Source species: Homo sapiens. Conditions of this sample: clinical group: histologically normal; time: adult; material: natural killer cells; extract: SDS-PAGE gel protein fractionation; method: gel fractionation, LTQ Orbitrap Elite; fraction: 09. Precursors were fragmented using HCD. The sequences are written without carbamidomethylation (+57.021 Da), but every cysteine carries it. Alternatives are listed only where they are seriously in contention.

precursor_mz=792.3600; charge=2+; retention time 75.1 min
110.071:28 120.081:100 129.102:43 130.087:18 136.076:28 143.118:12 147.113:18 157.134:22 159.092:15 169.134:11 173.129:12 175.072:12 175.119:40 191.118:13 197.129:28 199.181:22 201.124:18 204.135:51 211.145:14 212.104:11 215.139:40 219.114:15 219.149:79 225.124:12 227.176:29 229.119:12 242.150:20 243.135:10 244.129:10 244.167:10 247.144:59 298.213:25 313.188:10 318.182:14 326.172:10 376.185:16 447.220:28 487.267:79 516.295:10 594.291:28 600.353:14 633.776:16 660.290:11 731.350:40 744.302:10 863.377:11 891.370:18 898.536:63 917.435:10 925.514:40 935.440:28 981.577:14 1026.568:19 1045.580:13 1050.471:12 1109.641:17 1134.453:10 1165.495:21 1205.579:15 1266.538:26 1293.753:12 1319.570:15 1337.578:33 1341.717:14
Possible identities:
1) VFATDDGFHFAGDGK | 0.99
Theoretical neutral mass: 1582.7052 Da
Error: +0.1 ppm
Organism: Homo sapiens
Fragment matches: 147.11: y(1); 204.14: y(2); 376.19: y(4); 447.22: y(5); 594.29: y(6); 731.35: y(7); 935.44: y(9); 1050.47: y(10); 1165.50: y(11); 1266.54: y(12); 633.78: y(12)(2+); 1337.58: y(13); 247.14: b(2); 318.18: b(3); 129.10: y(1)-H2O; 130.09: y(1)-NH3; 917.44: y(9)-H2O; 1319.57: y(13)-H2O; 660.29: y(13)-H2O(2+); 219.15: a(2); 191.12: internal FA-CO; 219.11: internal FA; 110.07: immonium H; 120.08: immonium F